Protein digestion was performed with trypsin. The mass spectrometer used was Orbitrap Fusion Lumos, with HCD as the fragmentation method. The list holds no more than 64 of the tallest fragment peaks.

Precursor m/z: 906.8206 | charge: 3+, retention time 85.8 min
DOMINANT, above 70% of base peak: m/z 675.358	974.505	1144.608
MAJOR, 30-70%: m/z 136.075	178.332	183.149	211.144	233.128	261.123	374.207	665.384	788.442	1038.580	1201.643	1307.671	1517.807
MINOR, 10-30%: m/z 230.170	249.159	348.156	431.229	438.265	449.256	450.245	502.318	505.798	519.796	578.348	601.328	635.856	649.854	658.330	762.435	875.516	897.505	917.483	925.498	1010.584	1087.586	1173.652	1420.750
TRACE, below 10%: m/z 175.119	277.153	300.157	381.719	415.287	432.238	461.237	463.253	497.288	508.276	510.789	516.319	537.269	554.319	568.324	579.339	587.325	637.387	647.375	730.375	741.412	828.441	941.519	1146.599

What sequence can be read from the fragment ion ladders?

The precursor at m/z 906.8206 with charge 3+ has a neutral mass of 2717.440 Da.

The y series goes from the C-terminus, and its starting value is water plus a proton (19.018):
y1 175.119: +156.101 = R
y? 450.245: +275.126 = perhaps F + Q (order unknown)
y? 675.358: +225.113 = perhaps P + Q (order unknown)
y? 788.442: +113.084 = L/I
y? 917.483: +129.041 = E
y? 974.505: +57.022 = G
y? 1087.586: +113.081 = L/I
y? 1144.608: +57.022 = G
y? 1307.671: +163.063 = Y
y? 1420.750: +113.079 = L/I
y? 1517.807: +97.057 = P
From the final y ion to the full peptide (MH+): 1200.64 = a stretch that the mass alone does not identify

From the N-terminus, the b series, with one proton (1.007) as its origin:
b? 578.348: +577.341 = a stretch that the mass alone does not identify
b? 665.384: +87.036 = S
b? 762.435: +97.051 = P
b? 925.498: +163.063 = Y
b? 1038.580: +113.082 = L/I
b? 1201.643: +163.063 = Y

From these steps alone: [gap 577.341]SPYLYPLYGLGEL[gap 225.113][gap 275.126]R. Read L as L or I.

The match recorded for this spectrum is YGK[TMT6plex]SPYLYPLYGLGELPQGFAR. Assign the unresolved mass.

The gap of 577.341 is YGK[TMT6plex], calculated 577.343.
The gap of 225.113 is PQ, calculated 225.111.
The gap of 275.126 is GFA, calculated 275.127.
The peptide's calculated mass is 2717.442 Da.

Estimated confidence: 99%
Peaks accounted for:
y9	974.505
y11	1144.608
y6	675.358
y14	1517.807
b7	1038.580
b8	1201.643
y12	1307.671
y7	788.442
internal PL-CO	183.149
imm. Y	136.075
internal PY	261.123
internal PYL	374.207
internal PY-CO	233.128
b4	665.384
internal PL	211.144
b6	925.498
y10	1087.586
b3	578.348
a8	1173.652
tag ion	230.170
y6-NH3	658.330
y8	917.483
a6	897.505
a7	1010.584
b5	762.435
b8^2	601.328
y13	1420.750
internal GK[TMT6plex]S	502.318
b7^2	519.796
internal SPY	348.156
internal PLYG	431.229
internal YL-CO	249.159
y4	450.245
b9^2	649.854
b6^2	463.253
y1	175.119
a4	637.387
internal GK[TMT6plex]	415.287
internal YL	277.153
internal SPYL	461.237
internal PYLY	537.269
b5^2	381.719
b7-H2O^2	510.789
b4-H2O	647.375
internal LGE	300.157
y4-H2O	432.238